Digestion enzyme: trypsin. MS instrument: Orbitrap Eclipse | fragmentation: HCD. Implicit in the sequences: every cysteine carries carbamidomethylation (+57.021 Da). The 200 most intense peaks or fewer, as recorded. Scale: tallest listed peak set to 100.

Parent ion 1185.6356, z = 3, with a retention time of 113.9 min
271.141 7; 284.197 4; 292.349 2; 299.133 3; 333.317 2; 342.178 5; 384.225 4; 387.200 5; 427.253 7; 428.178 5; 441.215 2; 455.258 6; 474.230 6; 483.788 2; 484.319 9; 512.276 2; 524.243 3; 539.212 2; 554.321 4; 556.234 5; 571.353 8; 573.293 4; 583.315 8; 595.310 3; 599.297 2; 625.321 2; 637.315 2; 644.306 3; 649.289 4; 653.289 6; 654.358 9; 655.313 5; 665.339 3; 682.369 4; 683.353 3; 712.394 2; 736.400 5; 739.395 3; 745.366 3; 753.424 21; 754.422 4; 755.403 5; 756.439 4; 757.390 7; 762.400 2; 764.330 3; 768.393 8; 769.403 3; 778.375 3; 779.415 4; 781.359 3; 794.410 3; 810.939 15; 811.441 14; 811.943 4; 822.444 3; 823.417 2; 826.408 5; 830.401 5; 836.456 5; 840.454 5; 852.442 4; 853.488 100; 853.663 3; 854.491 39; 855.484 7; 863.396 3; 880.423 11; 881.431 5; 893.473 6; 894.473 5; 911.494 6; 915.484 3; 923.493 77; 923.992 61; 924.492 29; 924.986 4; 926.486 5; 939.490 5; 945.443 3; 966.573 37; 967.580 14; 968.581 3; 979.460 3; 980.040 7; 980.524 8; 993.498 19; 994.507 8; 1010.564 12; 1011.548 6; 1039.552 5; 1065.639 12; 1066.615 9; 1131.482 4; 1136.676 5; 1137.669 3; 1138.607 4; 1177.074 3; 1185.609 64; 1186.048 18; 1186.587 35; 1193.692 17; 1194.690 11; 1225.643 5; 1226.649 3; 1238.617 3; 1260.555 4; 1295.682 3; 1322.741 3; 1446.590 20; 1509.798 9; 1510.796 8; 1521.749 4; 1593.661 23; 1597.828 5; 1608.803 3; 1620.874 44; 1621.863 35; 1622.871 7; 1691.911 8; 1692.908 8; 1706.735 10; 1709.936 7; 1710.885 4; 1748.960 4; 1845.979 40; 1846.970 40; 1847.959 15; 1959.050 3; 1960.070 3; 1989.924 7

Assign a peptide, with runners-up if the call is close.
AQAALQAVSAVQSGNLSLPGAPSNEGAVLPGQSPVLR
Estimated confidence: high, 99%

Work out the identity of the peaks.
y4 = 484.32, y5 = 571.35, y7 = 756.44, y8 = 853.49, y8^2 = 427.25, y9 = 966.57, y9^2 = 483.79, y10 = 1065.64, y11 = 1136.68, y12 = 1193.69, y13 = 1322.74, y15^2 = 762.40, y16 = 1620.87, y16^2 = 810.94, y17 = 1691.91, y18 = 1748.96, y19 = 1845.98, y19^2 = 923.49, y20 = 1959.05, y20^2 = 980.04, b3 = 271.14, b4 = 342.18, b5 = 455.26, b6 = 583.32, b7 = 654.36, b8 = 753.42, b9 = 840.45, b10 = 911.49, b11 = 1010.56, b12 = 1138.61, b13 = 1225.64, b16 = 1509.80, b18 = 1709.94, y5-NH3 = 554.32, y7-NH3 = 739.40, y8-NH3 = 836.46, b8-NH3 = 736.40, b9-H2O = 822.44, b9-NH3 = 823.42, b10-H2O = 893.47, internal AVL = 284.20, internal PSN = 299.13, internal QAAL = 384.23, internal PSNE = 428.18, internal PGAPSN = 524.24, internal PSNEGA = 556.23, b8 13C = 754.42, y16^2 13C = 811.44, y16^2 13C2 = 811.94, y8 13C = 854.49, b10-H2O 13C = 894.47, y19^2 13C = 923.99, y19^2 13C2 = 924.49, y19^2 13C3 = 924.99, y9 13C = 967.58, y9 13C2 = 968.58, y11 13C = 1137.67, y12 13C = 1194.69, b13 13C = 1226.65, b16 13C = 1510.80, y17 13C = 1692.91, y19 13C = 1846.97, y19 13C2 = 1847.96

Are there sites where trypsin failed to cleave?
None were missed.